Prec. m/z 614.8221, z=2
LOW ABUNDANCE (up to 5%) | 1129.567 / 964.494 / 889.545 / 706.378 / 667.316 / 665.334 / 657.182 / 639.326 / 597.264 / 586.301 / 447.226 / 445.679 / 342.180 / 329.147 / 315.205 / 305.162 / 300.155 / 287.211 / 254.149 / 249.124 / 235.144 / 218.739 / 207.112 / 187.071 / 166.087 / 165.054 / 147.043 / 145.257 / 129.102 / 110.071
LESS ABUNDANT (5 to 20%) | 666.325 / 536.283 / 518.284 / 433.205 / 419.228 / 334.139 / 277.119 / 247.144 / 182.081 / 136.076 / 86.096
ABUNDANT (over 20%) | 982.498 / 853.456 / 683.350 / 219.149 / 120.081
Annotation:
  166.087 y1
  586.301 y4
  683.350 y5
  342.180 y5^2+
  853.456 y7
  982.498 y8
  1129.567 y9
  247.144 b2
  433.205 b4
  305.162 y2-17
  665.334 y5-18
  666.325 y5-17
  964.494 y8-18
  219.149 a2
  187.071 int(EG)
  249.124 int(FE-28)
  277.119 int(FE)
  300.155 int(EGI)
  334.139 int(FEG)
  447.226 int(FEGI)
  86.096 L/I immonium
  120.081 F immonium
  136.076 Y immonium
Candidates, best first: {"VFEGIPTYRF": "99%"}
PTMs: none | Monoisotopic mass: 1227.6288 Da | Bonds covered: 7 of 9 | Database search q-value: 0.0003 | Source protein: Scavenger receptor class B member 1 (SCARB1, Q8WTV0) | Location: 292-301 | Neutral mass: 1227.630 Da | Order not fixed by the main ion series: T7-R9

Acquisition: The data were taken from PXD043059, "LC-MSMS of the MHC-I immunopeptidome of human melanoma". Sample species: Homo sapiens. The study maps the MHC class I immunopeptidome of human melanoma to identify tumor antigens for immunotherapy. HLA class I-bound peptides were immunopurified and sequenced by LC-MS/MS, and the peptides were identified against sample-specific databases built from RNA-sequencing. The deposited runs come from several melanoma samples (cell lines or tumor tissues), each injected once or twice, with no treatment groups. The sample: extract: MHC class I immunoprecipitated peptides. The analysis was done without digesting the sample with a protease. Instrument of acquisition: orbitrap.